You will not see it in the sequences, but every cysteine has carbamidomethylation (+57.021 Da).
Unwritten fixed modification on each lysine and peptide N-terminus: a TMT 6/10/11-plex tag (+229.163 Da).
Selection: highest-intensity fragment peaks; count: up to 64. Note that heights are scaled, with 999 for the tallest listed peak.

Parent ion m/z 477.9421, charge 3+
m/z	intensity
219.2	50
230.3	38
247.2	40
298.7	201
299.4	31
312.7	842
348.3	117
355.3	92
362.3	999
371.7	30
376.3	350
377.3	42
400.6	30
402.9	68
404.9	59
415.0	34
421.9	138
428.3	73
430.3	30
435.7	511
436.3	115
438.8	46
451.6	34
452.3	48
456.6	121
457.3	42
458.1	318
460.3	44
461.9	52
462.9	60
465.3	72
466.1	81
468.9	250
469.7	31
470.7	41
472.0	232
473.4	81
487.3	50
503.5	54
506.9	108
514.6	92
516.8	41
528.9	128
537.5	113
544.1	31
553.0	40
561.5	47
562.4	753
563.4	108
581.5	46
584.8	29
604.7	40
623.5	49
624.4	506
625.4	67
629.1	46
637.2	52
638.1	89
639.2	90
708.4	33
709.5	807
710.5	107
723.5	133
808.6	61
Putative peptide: QEHVFWK
Confidence: 99%
Alternatives: none in contention
Elemental formula: C63[13C]8H104N14[15N]2O15
Calculated mass: 1430.8076 Da
Neutral mass: 1430.804 Da
Stretches of unproven order: Q1-E2
Matched peaks:
b3^2 312.7
y3^2 355.3
b4^2 362.3
y1 376.3
y1 M+1 377.3
y4^2 404.9
b5^2 435.7
precursor-18^3 472.0
y5^2 473.4
b2 487.3
b6^2 or y6-18^2 528.9
y2 562.4
y2 M+1 563.4
b3 624.4
b3 M+1 625.4
y3 709.5
y3 M+1 710.5
b4 723.5
y4 808.6

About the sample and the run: Source organism: Homo sapiens. Enzyme used for proteolysis: trypsin. Fragmentation: CID; instrument: Orbitrap Fusion Lumos. Expect fragment mass errors of up to 0.5 m/z.